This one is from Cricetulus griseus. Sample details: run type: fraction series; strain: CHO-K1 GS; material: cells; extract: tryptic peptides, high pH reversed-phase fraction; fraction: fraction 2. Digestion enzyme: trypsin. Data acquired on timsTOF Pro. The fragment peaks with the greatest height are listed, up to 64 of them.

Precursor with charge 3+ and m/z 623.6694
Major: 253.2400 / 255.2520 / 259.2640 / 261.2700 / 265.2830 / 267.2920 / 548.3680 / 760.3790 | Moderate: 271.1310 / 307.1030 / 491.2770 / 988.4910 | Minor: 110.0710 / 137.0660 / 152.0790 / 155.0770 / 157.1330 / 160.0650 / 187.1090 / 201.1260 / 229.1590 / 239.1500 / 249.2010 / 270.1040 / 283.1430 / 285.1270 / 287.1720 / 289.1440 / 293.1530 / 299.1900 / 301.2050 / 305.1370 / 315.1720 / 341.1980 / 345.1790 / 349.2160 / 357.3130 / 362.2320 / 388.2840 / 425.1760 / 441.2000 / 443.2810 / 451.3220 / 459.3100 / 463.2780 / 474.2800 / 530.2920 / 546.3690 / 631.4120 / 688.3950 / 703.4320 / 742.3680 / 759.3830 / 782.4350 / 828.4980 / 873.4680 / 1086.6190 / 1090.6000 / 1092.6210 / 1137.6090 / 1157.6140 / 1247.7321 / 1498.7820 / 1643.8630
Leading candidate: [+304.2071]-GEGPDLDVSM[+15.9949]PK[+304.2071] (confidence 99%)
Modifications: a TMTpro tag on the N-terminus, oxidation on M10 and a TMTpro tag on K12 | Elemental formula: C68[13C]14H135N15[15N]4O27S | Calculated monoisotopic mass: 1867.9847 Da | Mass error: +0.9 ppm | Matched intensity: 23% | Stretches of unproven order: G3-D5, S9-M10
Fragment ions: 451.3220 (y1 +K[+304.2071]), 548.3680 (y2 +P), 782.4350 (y4 +SM[+15.9949]), 362.2320 (b1 +[+304.2071]-G), 491.2770 (b2 +E), 760.3790 (b5 +GPD), 873.4680 (b6 +L), 988.4910 (b7 +D), 631.4120 (y3-CH4SO), 530.2920 (b3-H2O), 742.3680 (b5-H2O), 463.2780 (a2), 441.2000 (int(PDLD))